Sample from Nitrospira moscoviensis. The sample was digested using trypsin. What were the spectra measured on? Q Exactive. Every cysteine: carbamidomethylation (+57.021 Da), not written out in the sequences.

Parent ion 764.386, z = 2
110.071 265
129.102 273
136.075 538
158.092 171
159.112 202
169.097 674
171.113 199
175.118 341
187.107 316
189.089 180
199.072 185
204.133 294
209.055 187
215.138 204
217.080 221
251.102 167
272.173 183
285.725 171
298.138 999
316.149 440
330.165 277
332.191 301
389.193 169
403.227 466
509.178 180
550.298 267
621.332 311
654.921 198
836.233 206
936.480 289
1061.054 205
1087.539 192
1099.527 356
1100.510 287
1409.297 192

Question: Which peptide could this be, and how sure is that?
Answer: VSEIYDSIAFAGAGK [secure]

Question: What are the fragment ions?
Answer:
  129.10 y1-18
  136.08 imm Y
  159.11 a2
  169.10 b2-18
  187.11 b2
  199.07 int SE-18
  204.13 y2
  217.08 int SE
  298.14 b3-18
  316.15 b3
  330.17 int SEI
  332.19 y4
  403.23 y5
  550.30 y6
  621.33 y7
  936.48 y10
  1099.53 y11

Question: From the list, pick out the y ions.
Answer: y2, y4, y5, y6, y7, y10 and y11.

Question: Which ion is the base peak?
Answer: Peak at m/z 298.138, assigned b3-18: the first 3 residues (VSE), charge 1+ after loss of water.

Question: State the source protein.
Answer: Proteasome subunit alpha (prcA, A0A0K2GH61), residues 55 to 69.